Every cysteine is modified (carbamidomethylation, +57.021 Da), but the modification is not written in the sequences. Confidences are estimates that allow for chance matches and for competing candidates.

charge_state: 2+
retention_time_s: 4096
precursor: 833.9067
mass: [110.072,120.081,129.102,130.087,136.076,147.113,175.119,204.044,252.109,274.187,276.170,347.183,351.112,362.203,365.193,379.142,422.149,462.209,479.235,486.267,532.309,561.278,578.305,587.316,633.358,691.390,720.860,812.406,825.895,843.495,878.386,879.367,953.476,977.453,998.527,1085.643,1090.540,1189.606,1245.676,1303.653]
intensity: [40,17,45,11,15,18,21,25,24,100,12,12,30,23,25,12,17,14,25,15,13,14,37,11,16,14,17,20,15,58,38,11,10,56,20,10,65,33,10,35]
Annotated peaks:
120.081: imm F
129.102: y1-H2O
130.087: y1-NH3
147.113: y1
204.044: b1
351.112: b2
362.203: y4
379.142: internal FAC
422.149: b3
532.309: y6
633.358: y7
843.495: y9
Proposed peptides:
1) [Carbamyl]-CFACNKPITGIGGTK (90%)
PTMs: carbamylation on the N-terminus; Molecular formula: C70H115N21O22S2; Precursor mass error: +1.3 ppm; Share of listed intensity explained: 28%; Backbone bonds with an ion: 8 of 14; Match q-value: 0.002; Protein match: LIM zinc-binding domain-containing protein (GEV33_003168, A0A8J6LHY9); Protein positions: 178-192

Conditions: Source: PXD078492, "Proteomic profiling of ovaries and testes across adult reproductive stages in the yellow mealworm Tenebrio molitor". Species: Tenebrio molitor. Sample details: material: ovary; time: 1 days post-eclosion. Digest: trypsin. MS/MS on Q Exactive HF, fragmentation by HCD.